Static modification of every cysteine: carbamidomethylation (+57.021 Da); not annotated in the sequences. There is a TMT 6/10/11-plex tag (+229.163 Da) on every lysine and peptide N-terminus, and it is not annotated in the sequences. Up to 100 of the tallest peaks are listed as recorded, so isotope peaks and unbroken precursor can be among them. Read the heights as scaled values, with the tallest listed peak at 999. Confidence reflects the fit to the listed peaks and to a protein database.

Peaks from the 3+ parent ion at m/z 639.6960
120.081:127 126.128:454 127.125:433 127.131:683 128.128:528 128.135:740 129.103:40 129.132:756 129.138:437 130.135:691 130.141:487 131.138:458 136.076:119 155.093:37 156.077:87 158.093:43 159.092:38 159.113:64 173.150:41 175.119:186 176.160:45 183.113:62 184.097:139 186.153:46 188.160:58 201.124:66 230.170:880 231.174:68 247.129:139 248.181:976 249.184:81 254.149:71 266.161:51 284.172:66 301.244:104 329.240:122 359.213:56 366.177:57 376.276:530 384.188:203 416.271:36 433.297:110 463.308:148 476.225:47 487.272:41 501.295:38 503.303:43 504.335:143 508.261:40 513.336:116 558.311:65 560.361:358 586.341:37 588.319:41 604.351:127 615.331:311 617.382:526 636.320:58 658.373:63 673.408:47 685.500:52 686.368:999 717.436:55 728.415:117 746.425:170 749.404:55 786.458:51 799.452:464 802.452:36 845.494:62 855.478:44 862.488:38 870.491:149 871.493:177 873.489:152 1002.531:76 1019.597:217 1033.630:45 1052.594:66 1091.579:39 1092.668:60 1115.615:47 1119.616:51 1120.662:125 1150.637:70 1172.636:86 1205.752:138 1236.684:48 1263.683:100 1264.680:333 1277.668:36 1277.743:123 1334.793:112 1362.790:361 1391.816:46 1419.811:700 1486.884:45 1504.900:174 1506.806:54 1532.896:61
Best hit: EAGGGSLAISVEGPSK
Confidence in the match: near certain
Could also be: none
Modifications: only the fixed ones | Chemical formula: C77[13C]8H143N19[15N]2O28 | Theoretical neutral mass: 1916.0621 Da | Mass error: +2.1 ppm | Intensity explained: 47% | Bond coverage: 8 of 15
Explained peaks: reporter at 126.128, reporter at 127.125, reporter at 127.131, reporter at 128.128, reporter at 128.135, reporter at 129.132, reporter at 129.138, reporter at 130.135, reporter at 130.141, reporter at 131.138, whole tag at 230.170, whole tag isotope at 231.174, b1 at 359.213, y1 at 376.276, y2 at 463.308, b3 at 487.272, y3 at 560.361, y4 at 617.382, y5-H2O at 728.415, y5 at 746.425, y6 at 845.494

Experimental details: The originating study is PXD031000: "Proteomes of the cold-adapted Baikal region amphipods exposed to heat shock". Experimental condition: organism: Eulimnogammarus verrucosus; material: whole body; mixed conditions: heat shock (24.6 °C, 24 h), control 6 °C before and after exposition, pooled reference. Protease used: trypsin. Mass spectrometer used: Q Exactive. Multiply charged fragments may be listed at their singly charged m/z, since the data were charge-deconvoluted.